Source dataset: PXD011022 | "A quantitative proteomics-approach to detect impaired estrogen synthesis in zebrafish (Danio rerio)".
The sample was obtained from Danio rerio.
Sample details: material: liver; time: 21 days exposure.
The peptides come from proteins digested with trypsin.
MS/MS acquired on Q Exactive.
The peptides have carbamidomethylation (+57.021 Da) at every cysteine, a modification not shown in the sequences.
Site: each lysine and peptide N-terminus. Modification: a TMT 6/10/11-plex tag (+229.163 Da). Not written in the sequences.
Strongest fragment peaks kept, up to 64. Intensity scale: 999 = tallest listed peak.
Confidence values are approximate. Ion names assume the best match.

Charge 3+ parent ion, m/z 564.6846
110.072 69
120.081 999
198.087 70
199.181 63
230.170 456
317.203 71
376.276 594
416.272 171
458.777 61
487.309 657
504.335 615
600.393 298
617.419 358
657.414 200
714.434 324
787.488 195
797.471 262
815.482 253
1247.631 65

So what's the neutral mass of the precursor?
Applying (m/z − 1.00728) × 3 yields 1691.032 Da.

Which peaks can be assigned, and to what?
376.276 → y1
504.335 → y2
617.419 → y3
317.203 → b1
416.272 → b2
487.309 → b3
600.393 → b4
657.414 → b5
714.434 → b6
815.482 → b7
797.471 → b7-H2O
787.488 → a7
120.081 → immonium F
230.170 → intact tag

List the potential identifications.
SVALGGTFIIQK (confidence 0.99)

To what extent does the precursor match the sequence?
The m/z should be 564.6869 in theory, so the error is -4.0 ppm.

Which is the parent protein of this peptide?
Ester hydrolase C11orf54 homolog (zgc:85789, Q6NWE0), residues 204 to 215.

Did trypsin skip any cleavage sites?
Zero missed sites.